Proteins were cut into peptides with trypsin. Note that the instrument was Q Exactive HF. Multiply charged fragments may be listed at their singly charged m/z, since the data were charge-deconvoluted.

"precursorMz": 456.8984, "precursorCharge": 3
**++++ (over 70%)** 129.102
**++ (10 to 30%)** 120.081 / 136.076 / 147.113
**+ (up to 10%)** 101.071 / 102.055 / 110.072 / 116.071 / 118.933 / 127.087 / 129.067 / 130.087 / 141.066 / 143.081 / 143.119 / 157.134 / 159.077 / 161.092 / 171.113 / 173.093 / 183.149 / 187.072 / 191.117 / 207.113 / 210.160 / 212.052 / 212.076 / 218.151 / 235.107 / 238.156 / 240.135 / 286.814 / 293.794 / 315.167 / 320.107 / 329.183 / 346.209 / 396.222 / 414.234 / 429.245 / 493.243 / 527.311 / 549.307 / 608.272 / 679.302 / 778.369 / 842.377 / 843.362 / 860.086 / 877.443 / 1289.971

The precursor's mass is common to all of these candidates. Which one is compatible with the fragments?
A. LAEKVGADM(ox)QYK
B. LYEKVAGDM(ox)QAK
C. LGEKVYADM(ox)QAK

Final answer: C, LGEKVYADM(ox)QAK. Matching b and y ions: 1 for A, 5 for B and 9 for C.

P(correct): 0.99
Peak identities: 101.07 = imm. Q, 102.06 = imm. E, 129.10 = y1-18, 130.09 = y1-17, 136.08 = imm. Y, 143.12 = a2, 147.11 = y1, 171.11 = b2, 218.15 = y2, 315.17 = GEK internal, 329.18 = y3-17, 346.21 = y3, 414.23 = GEKV internal, 429.25 = y4-64, 493.24 = y4, 527.31 = b5, 608.27 = y5, 679.30 = y6, 778.37 = y7-64, 842.38 = y7, 877.44 = y8-64